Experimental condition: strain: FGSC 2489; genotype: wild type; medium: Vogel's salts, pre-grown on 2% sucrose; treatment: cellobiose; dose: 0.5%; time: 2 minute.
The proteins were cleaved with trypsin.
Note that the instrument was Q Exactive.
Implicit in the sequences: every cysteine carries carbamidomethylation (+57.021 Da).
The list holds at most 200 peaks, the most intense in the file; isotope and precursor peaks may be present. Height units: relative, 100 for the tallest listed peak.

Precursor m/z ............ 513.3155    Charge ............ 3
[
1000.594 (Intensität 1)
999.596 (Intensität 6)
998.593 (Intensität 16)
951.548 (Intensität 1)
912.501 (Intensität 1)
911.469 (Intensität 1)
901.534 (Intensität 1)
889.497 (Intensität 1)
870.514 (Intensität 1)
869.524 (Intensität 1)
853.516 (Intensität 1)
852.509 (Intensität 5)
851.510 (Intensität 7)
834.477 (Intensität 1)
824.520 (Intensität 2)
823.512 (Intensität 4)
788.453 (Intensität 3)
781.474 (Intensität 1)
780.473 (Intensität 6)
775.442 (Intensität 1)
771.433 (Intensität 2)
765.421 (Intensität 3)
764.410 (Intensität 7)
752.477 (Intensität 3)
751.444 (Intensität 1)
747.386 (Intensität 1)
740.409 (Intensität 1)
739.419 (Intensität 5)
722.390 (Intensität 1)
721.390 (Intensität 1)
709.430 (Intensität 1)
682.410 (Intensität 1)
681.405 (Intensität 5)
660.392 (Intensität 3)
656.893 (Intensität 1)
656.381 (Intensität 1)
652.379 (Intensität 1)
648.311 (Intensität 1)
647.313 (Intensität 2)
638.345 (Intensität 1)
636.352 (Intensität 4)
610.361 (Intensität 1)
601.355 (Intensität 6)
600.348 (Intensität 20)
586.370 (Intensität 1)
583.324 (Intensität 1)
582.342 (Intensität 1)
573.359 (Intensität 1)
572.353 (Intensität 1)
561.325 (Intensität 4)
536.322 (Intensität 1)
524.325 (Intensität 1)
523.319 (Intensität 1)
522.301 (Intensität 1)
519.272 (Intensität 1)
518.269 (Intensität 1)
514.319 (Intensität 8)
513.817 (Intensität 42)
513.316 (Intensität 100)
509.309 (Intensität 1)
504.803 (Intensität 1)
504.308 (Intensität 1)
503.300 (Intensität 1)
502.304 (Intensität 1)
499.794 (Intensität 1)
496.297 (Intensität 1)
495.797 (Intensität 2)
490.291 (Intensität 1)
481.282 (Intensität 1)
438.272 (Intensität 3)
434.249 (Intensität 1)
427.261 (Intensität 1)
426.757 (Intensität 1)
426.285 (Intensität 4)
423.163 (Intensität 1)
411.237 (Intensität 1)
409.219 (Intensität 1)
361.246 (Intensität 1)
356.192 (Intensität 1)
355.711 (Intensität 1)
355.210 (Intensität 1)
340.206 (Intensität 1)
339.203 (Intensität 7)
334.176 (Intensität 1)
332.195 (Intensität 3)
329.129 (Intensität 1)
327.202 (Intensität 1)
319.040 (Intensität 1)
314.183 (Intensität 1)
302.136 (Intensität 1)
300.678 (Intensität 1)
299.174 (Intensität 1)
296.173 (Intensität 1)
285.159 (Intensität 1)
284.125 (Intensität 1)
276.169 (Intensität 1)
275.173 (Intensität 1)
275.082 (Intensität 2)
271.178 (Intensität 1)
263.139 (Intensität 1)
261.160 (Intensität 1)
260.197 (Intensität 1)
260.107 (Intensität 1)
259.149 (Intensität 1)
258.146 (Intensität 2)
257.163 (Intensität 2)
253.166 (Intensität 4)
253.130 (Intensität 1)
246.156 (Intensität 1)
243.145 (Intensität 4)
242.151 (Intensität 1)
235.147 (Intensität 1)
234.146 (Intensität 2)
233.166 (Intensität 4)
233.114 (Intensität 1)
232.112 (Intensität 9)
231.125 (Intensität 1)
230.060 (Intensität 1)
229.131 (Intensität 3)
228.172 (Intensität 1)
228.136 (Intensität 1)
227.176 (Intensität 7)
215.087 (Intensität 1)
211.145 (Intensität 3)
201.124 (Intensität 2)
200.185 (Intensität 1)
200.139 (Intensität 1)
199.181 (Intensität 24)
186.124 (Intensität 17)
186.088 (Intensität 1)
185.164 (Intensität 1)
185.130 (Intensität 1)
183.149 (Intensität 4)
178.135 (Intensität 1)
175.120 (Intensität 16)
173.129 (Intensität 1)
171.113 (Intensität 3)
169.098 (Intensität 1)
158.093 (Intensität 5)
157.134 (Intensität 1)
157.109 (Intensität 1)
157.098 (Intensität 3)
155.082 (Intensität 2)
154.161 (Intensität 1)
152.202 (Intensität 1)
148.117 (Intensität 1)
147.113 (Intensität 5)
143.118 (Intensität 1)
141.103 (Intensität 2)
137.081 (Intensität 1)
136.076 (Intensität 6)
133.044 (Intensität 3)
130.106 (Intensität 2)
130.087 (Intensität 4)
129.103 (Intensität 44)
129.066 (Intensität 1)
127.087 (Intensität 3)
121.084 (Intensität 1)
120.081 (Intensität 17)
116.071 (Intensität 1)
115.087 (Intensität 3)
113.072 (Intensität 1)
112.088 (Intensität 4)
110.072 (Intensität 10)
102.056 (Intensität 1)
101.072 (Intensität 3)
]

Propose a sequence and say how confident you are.
LLAGGKPIQVAETLK, 0.99

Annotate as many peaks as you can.
101.07 -> Q immonium; 102.06 -> E immonium; 129.10 -> y1-H2O; 130.09 -> y1-NH3; 130.11 -> y1-H2O 13C; 147.11 -> y1; 148.12 -> y1 13C; 199.18 -> a2; 200.19 -> a2 13C; 227.18 -> b2; 260.20 -> y2; 361.25 -> y3; 490.29 -> y4; 499.79 -> y9²⁺; 513.32 -> p³⁺; 523.32 -> b6-NH3; 561.33 -> y5; 656.38 -> y13²⁺; 660.39 -> y6; 771.43 -> y7-NH3; 788.45 -> y7; 901.53 -> y8; 998.59 -> y9; 999.60 -> y9 13C; 1000.59 -> y9 13C2

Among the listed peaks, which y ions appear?
y1, y2, y3, y4, y5, y6, y7, y8, y9 and y13.

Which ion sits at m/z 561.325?
You are looking at y5 at m/z 561.325, which corresponds to the last 5 residues (AETLK), charge 1+.

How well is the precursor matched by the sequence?
The calculated m/z is 513.3153, so the error is +0.5 ppm.

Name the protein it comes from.
Cytochrome b-c1 complex subunit 2, mitochondrial (ucr-1, O60044), residues 397 to 411.